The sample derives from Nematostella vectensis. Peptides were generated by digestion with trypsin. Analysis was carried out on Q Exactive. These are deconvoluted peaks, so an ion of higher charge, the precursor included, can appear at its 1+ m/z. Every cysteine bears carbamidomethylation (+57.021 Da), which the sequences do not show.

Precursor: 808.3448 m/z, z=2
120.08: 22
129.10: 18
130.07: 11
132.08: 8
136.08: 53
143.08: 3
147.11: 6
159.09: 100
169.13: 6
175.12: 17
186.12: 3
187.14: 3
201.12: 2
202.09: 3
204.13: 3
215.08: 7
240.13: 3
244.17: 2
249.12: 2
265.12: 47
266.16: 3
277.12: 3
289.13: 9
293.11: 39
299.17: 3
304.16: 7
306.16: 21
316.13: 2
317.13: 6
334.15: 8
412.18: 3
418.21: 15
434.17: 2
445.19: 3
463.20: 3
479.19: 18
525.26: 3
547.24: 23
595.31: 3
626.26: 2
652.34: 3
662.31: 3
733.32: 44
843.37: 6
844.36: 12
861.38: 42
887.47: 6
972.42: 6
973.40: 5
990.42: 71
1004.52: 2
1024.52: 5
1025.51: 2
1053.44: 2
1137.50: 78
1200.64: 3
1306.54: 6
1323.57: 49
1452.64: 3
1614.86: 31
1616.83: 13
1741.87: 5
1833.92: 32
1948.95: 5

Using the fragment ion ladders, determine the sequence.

For the precursor at m/z 808.3448 in charge state 2+, the neutral mass is 1614.675 Da.

In the y series, reading runs from the C-terminus and begins at water plus a proton (19.018):
y1 175.12: +156.10 = R
y2 304.16: +129.04 = E
y3 418.21: +114.05 = N
y4 547.24: +129.03 = E
y5 733.32: +186.08 = W
y6 861.38: +128.06 = Q
y7 990.42: +129.04 = E
y8 1137.50: +147.08 = F
y9 1323.57: +186.07 = W
From: last y ion; to: whole peptide (MH+); difference: 292.11 = a gap (could be E + Y, in either order)

b ladder from the N-terminus, baseline proton = 1.007:
b2 293.11: +292.10 = a gap (could be E + Y, in either order)
b3 479.19: +186.08 = W
b4 626.26: +147.07 = F

Sequence with mass gaps: [292.10]WFEQWENER.

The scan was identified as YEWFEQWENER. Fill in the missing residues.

YE weighs 292.106, for the gap of 292.10.
Calculated mass 1614.674 Da; observed 1614.675 Da.

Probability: 99%
Fragment ions:
120.08: immonium F
136.08: immonium Y
159.09: immonium W
175.12: y1
249.12: int. FE-CO
265.12: a2
277.12: int. FE
293.11: b2
304.16: y2
306.16: int. WF-CO
316.13: int. EW
334.15: int. WF
418.21: y3
445.19: int. EWF-H2O
463.20: int. EWF
479.19: b3
547.24: y4
626.26: b4
733.32: y5
843.37: y6-H2O
844.36: y6-NH3
861.38: y6
972.42: y7-H2O
973.40: y7-NH3
990.42: y7
1137.50: y8
1306.54: y9-NH3
1323.57: y9
1452.64: y10